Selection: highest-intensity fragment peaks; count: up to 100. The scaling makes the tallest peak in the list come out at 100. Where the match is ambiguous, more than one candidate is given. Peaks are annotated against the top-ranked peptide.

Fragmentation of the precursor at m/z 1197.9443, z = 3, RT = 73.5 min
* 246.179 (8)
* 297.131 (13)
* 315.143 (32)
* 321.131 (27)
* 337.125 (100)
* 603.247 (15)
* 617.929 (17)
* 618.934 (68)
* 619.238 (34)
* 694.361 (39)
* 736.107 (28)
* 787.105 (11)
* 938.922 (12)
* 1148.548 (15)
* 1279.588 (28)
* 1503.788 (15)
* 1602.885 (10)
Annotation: 246.179 [y2 +VK] | 1503.788 [y13] | 1602.885 [y14 +V] | 694.361 [b6] | 1148.548 [b10] | 1279.588 [b11 +M] | 938.922 [b17^2]
What it could be:
#1 (ac)-AARPQQPPMEMPDLSNAIVAQDEMGRPFIIVK 60%
Precursor neutral mass: 3590.811 Da

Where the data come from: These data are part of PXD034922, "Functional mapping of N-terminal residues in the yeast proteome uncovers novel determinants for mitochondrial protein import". organism=Saccharomyces cerevisiae. Sample conditions: strain: BY4741; material: cells; genotype: NAT3-protein A tagged; treatment: bait Nat3p (NatB); extract: IgG affinity purification of translating ribosomes (sel-TRAP). The enzyme used for digestion was trypsin. Peptides were fragmented with HCD and the spectra were recorded on Q Exactive.